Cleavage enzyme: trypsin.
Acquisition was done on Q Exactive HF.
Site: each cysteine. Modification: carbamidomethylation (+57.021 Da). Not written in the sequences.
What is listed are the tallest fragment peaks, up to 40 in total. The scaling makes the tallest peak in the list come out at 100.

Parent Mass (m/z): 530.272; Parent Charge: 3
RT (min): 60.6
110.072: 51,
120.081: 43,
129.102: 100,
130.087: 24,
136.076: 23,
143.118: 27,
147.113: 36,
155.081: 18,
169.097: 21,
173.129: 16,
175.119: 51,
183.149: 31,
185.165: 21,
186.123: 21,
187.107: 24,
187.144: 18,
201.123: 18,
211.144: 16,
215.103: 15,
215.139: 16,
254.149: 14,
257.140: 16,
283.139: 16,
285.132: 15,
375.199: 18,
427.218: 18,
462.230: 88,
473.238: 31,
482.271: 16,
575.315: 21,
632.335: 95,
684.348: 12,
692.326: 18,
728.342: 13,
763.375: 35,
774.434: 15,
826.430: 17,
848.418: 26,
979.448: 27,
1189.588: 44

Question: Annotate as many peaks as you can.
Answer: [(175.119, "y1 +R"), (375.199, "y3 +AE"), (462.230, "y4 +S"), (575.315, "y5 +L"), (632.335, "y6 +G"), (763.375, "y7 +M"), (979.448, "y9 +SE"), (1189.588, "y11 +PL"), (215.103, "b2 +VD"), (826.430, "b8"), (187.107, "a2"), (427.218, "internal PLSE")]

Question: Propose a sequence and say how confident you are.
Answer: VDGKPLSEMGLSAER (confidence 0.99)

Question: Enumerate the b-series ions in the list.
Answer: b2 and b8.

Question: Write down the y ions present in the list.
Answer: y1, y3, y4, y5, y6, y7, y9 and y11.

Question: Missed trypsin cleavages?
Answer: No missed cleavages.

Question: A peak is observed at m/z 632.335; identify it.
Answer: The m/z 632.335 peak is y6, meaning the last 6 residues (GLSAER), charge 1+.